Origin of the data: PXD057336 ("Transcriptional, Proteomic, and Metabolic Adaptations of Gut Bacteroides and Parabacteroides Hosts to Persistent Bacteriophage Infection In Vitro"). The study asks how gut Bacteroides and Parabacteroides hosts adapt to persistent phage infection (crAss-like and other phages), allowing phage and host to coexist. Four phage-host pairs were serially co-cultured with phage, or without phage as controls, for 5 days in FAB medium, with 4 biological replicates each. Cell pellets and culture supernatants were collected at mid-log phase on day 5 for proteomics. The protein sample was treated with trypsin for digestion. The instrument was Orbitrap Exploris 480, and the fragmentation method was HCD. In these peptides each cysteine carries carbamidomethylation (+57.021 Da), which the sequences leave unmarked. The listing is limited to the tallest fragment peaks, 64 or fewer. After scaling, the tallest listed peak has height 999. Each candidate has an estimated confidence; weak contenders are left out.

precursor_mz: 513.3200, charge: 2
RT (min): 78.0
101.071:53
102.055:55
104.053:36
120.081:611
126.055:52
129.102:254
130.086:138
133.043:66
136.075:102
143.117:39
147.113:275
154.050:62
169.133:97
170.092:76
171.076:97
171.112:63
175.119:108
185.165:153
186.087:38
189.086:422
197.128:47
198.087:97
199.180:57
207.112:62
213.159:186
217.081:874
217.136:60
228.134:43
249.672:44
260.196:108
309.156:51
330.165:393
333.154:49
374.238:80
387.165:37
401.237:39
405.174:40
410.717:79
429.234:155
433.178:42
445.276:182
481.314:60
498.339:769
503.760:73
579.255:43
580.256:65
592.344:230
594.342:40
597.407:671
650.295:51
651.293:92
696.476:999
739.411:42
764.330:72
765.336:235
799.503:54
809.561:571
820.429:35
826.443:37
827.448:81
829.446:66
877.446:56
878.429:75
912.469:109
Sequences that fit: {"SEIVVPLIR": 0.99}
Modified residues: none | Error: -2.6 ppm | Explained intensity: 56% | Bond coverage: 5 of 8
Annotation:
102.055  Imm-E
169.133  internal-VP-CO
175.119  y1
185.165  internal-IV-CO
189.086  a2
197.128  internal-VP
213.159  internal-IV
217.081  b2
249.672  y4^2+
330.165  b3
401.237  a4
429.234  b4
481.314  y4-NH3
498.339  y4
597.407  y5
696.476  y6
809.561  y7